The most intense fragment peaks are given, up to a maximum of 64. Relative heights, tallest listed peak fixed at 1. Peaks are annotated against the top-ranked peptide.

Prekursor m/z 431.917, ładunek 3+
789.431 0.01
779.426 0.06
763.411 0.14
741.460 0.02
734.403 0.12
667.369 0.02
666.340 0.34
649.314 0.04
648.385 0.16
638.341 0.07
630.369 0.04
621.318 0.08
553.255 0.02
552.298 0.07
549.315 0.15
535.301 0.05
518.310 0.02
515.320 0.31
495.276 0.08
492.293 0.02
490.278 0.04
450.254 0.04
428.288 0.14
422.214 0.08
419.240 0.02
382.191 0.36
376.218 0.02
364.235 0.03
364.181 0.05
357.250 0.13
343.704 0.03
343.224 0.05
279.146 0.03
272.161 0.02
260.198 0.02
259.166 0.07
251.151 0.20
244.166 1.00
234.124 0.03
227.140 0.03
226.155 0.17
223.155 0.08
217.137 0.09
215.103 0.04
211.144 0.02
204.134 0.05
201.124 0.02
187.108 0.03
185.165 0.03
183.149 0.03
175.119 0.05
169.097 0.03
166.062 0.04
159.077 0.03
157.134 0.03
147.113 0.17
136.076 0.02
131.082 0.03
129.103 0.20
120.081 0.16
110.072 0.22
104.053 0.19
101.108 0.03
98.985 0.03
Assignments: y2 (244.166), b3 (382.191), b6 (666.340), y5 (515.320), H immonium (110.072), y1-H2O (129.103), internal IH (251.151), M immonium (104.053), y2-H2O (226.155), y1 (147.113), y4 (428.288), y3 (357.250), a2 (217.137), internal IH-CO (223.155), internal HIGN (422.214), b4 (495.276), a6 (638.341), b5 (552.298), b7 (779.426), b3-H2O (364.181), b6-NH3 (649.314), internal SA-CO (131.082), y2-NH3 (227.140), internal IHI (364.235), internal SA (159.077), internal LP-CO (183.149), K immonium (101.108), internal LS (201.124), internal LSA (272.161), internal LP (211.144)
Candidate peptides:
- MIHIGNLSALPK, 99%
Mods: none; Theoretical neutral mass: 1292.7275 Da; Matched intensity: 71%; Bond coverage: 9 of 11; Source protein: Isoprenyl transferase (ispU, A0A0B7GW85); Precursor neutral mass: 1292.729 Da; Residues the ladder does not order: M1-H3

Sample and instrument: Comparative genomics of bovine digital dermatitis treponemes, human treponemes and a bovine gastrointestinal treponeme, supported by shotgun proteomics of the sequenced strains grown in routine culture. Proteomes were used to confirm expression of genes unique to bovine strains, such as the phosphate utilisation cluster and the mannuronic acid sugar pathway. Recorded for this sample: organism: Treponema phagedenis; material: cell pellet. The sample was digested using trypsin. Measured on Q Exactive.